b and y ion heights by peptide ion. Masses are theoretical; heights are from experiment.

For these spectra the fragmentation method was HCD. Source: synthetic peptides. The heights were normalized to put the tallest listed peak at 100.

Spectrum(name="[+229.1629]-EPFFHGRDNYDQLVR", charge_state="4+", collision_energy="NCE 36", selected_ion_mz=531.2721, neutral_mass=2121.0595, mass_to_charge=[175.119,274.187,359.213,387.271,405.875,443.889,444.234,456.266,458.229,507.252,515.330,536.586,579.272,588.625,603.334,618.310,630.357,665.331,686.839,746.862,750.402,760.374,793.420,804.376,833.908,868.405,882.434,907.463,1022.490], RelativeIntensity=[44,14,77,23,5,8,6,53,32,3,48,18,5,6,100,82,26,30,94,5,41,45,5,29,5,11,5,8,9], ion=["y1","y2","b1","y3","b8(3+)","b9(3+)","b5(2+)","b2","y11(3+)","y12(3+)","y4","b11(3+)","b12(3+)","y14(3+)","b3","y10(2+)","y5","b9(2+)","y11(2+)","b10(2+)","b4","y12(2+)","y6","b11(2+)","y13(2+)","b12(2+)","y14(2+)","y7","y8"])

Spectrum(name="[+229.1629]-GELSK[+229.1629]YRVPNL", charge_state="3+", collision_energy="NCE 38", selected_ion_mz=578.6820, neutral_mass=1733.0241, mass_to_charge=[132.102,246.145,287.192,343.198,416.234,487.308,529.318,568.839,598.367,603.364,616.350,646.890,659.906,761.430], RelativeIntensity=[15,17,11,74,45,100,25,41,8,21,9,19,28,9], ion=["y1","y2","b1","y3","b2","b5(2+)","b3","b6(2+)","y5","y8(2+)","b4","b7(2+)","y9(2+)","y6"])

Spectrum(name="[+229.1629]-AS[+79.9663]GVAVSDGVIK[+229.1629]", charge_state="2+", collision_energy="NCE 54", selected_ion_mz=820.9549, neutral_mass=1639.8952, mass_to_charge=[301.207,376.276,489.360,624.296,645.450], RelativeIntensity=[100,54,15,3,5], ion=["b1","y1","y2","b4","y4"])

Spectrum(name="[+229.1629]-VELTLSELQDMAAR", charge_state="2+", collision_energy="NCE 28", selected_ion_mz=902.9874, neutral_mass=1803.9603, mass_to_charge=[175.119,246.156,317.193,329.239,448.234,458.281,563.261,571.365,672.413,691.319,785.497,804.403,872.529,933.446,1001.572,1020.478,1114.656,1133.562,1234.610,1242.714,1347.694,1357.741,1476.736,1488.782,1630.856], RelativeIntensity=[23,4,7,51,100,56,8,33,28,6,28,20,16,9,23,20,9,11,19,6,14,26,16,2,4], ion=["y1","y2","y3","b1","y4","b2","y5","b3","b4","y6","b5","y7","b6","y8","b7","y9","b8","y10","y11","b9","y12","b10","y13","b11","b13"])

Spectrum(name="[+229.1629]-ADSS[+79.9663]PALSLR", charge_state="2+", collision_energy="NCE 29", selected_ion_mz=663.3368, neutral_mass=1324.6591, mass_to_charge=[175.119,288.203,301.207,375.235,416.234,488.319,503.266,656.409,670.265,838.355,910.439,951.439,1151.555], RelativeIntensity=[22,5,4,20,27,7,3,100,5,7,7,7,2], ion=["y1","y2","b1","y3","b2","y4","b3","y6","b4","b6","y8","b7","b9"])

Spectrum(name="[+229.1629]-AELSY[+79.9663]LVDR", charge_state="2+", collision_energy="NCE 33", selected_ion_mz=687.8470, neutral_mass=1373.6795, mass_to_charge=[175.119,290.146,301.207,389.214,430.250,502.298,543.334,630.366,745.328,832.360,873.396,945.444,986.480,1074.487,1085.548,1200.575], RelativeIntensity=[100,29,20,4,24,2,12,6,1,4,8,6,9,3,7,17], ion=["y1","y2","b1","y3","b2","y4","b3","b4","y5","y6","b5","y7","b6","y8","b7","b8"])

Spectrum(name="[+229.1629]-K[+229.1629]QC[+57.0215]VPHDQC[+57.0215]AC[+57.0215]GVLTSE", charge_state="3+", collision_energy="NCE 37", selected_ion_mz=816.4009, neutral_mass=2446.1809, mass_to_charge=[148.060,235.092,294.218,336.140,358.247,438.262,449.224,487.797,536.323,587.428,604.852,662.366,715.487,726.395,806.410,841.929,875.517,921.944,950.455,974.586,999.989,1208.697,1323.724], RelativeIntensity=[29,53,2,10,3,20,2,53,8,12,38,100,5,46,20,23,13,12,37,37,9,2,3], ion=["y1","y2","b1(2+)","y3","b2(2+)","b3(2+)","y4","b4(2+)","b5(2+)","b1","b6(2+)","b7(2+)","b2","b8(2+)","b9(2+)","b10(2+)","b3","b11(2+)","b12(2+)","b4","b13(2+)","b6","b7"])

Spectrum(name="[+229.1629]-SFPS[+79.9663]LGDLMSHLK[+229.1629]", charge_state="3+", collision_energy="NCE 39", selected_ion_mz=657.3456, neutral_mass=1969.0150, mass_to_charge=[313.713,317.202,357.229,376.276,422.749,464.271,479.291,489.360,626.419,713.451,844.491,1013.454], RelativeIntensity=[47,12,32,99,14,42,16,100,35,48,21,12], ion=["y3(2+)","b1","y4(2+)","y1","y5(2+)","b2","y6(2+)","y2","y3","y4","y5","b7"])

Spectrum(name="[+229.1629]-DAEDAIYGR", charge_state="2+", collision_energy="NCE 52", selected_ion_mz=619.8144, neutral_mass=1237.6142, mass_to_charge=[175.119,232.140,345.197,395.204,416.234,508.288,545.277,579.325,660.304,694.352,731.341,894.432], RelativeIntensity=[33,8,30,7,13,2,18,14,100,2,13,3], ion=["y1","y2","b1","y3","b2","y4","b3","y5","b4","y6","b5","y8"])

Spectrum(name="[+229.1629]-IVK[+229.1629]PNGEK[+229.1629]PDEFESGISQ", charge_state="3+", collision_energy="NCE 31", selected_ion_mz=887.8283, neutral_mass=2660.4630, mass_to_charge=[147.076,234.108,347.193,400.294,491.246,777.503,799.581,883.543,948.064,1021.598,1086.119,1129.635,1158.146,1160.115,1214.688], RelativeIntensity=[53,100,3,2,3,51,8,36,31,13,18,9,28,5,5], ion=["y1","y2","y3","b3(2+)","y5","b8(2+)","b3","b10(2+)","b11(2+)","b12(2+)","b13(2+)","b14(2+)","b15(2+)","y17(2+)","b16(2+)"])

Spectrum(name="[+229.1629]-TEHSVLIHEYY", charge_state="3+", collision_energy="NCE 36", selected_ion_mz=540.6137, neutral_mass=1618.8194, mass_to_charge=[182.081,299.163,331.218,342.679,345.145,392.214,448.756,460.260,505.298,573.827,597.319,611.246,684.351,783.420,896.504,1009.588], RelativeIntensity=[28,47,8,40,13,55,100,88,19,14,22,12,19,26,54,51], ion=["y1","b3(2+)","b1","b4(2+)","y2","b5(2+)","b6(2+)","b2","b7(2+)","b8(2+)","b3","y4","b4","b5","b6","b7"])

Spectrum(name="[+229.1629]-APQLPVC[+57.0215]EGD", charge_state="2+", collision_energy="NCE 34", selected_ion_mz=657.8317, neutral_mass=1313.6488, mass_to_charge=[134.045,191.066,301.207,320.109,398.260,480.139,526.319,639.403,676.261,736.456,789.345,835.524,995.555], RelativeIntensity=[10,5,18,3,1,17,36,100,13,3,1,27,5], ion=["y1","y2","b1","y3","b2","y4","b3","b4","y6","b5","y7","b6","b7"])

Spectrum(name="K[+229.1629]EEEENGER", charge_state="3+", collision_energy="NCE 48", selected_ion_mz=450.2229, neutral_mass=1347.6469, mass_to_charge=[175.119,181.095,244.158,304.162,361.183,475.226,487.308,604.269,616.350,733.311], RelativeIntensity=[100,4,3,6,34,29,61,14,15,9], ion=["y1","y3(2+)","b2(2+)","y2","y3","y4","b2","y5","b3","y6"])